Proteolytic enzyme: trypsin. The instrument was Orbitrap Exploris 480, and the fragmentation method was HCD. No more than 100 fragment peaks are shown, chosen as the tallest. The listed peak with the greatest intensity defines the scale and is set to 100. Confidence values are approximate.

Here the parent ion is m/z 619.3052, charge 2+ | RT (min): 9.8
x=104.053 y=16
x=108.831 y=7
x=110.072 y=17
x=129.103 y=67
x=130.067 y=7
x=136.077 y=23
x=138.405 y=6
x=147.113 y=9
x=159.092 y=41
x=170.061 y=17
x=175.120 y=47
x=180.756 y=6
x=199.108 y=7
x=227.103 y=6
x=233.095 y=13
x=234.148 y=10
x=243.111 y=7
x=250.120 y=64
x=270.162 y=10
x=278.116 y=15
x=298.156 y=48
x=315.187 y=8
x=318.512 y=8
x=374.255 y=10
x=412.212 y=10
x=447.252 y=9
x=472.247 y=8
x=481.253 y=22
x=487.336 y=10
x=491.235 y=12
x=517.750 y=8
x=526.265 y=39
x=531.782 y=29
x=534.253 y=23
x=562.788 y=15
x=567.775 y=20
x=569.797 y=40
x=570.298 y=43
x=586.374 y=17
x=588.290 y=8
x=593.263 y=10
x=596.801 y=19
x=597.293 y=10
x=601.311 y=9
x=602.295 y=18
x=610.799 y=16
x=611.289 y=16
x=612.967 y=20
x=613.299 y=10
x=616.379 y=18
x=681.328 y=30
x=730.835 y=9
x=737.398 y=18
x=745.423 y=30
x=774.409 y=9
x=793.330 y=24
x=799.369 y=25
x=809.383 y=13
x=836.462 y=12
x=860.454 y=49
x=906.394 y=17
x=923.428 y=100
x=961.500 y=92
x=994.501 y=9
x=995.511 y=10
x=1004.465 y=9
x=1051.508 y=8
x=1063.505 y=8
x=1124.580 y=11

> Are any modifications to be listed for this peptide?
No.

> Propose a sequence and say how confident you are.
1. WKNQFGENSK, probability 99%

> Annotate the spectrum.
129.103	y1-H2O
147.113	y1
159.092	immonium W
234.148	y2
298.156	b2-NH3
315.187	b2
517.750	y9-NH3++
526.265	y9++
534.253	y5
610.799	precursor-NH3++
681.328	y6
809.383	y7
906.394	y8-NH3
923.428	y8
1004.465	b8
1051.508	y9